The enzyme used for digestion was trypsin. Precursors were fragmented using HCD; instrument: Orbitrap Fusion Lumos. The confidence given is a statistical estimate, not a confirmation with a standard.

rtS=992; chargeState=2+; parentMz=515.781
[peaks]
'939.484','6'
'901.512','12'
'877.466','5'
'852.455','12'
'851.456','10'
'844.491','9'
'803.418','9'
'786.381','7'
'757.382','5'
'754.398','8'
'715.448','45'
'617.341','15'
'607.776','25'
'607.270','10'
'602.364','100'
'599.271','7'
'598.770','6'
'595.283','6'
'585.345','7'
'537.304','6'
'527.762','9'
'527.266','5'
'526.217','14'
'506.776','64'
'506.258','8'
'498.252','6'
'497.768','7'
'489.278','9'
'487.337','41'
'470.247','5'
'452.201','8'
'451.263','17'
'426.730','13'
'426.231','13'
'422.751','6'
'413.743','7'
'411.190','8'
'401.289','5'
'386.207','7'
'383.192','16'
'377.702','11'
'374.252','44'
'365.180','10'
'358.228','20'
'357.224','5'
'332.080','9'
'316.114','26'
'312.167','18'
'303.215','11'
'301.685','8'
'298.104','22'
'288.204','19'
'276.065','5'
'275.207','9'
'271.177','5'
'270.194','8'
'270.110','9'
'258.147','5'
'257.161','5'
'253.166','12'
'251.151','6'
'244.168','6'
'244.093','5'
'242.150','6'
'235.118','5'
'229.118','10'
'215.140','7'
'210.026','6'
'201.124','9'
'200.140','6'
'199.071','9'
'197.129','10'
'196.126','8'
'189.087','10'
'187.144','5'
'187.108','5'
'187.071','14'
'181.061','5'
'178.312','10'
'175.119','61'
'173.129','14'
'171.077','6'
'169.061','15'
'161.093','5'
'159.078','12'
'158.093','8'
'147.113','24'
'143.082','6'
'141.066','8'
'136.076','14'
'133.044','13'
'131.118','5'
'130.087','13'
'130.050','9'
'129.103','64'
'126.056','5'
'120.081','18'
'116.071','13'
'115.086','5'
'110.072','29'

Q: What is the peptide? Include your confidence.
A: EGEIDIAKR, very high

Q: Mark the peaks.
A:
| m/z | ion |
|---|---|
| 158.09 | y1-NH3 |
| 159.08 | a2 |
| 169.06 | b2-H2O |
| 175.12 | y1 |
| 187.07 | b2 |
| 200.14 | int(AK) |
| 201.12 | int(ID-CO) |
| 229.12 | int(ID) |
| 298.10 | b3-H2O |
| 301.69 | y5++ |
| 303.22 | y2 |
| 316.11 | b3 |
| 357.22 | y3-NH3 |
| 358.23 | y6++ |
| 374.25 | y3 |
| 411.19 | b4-H2O |
| 413.74 | y7-H2O++ |
| 422.75 | y7++ |
| 451.26 | y8++ |
| 487.34 | y4 |
| 506.78 | precursor-H2O++ |
| 526.22 | b5-H2O |
| 602.36 | y5 |
| 715.45 | y6 |
| 844.49 | y7 |
| 901.51 | y8 |

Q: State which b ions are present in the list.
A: b2 and b3.

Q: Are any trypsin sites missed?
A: Total missed: 1 (after K8).

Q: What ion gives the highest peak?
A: Peak m/z 602.364 -> y5: the last 5 residues (DIAKR), charge 1+.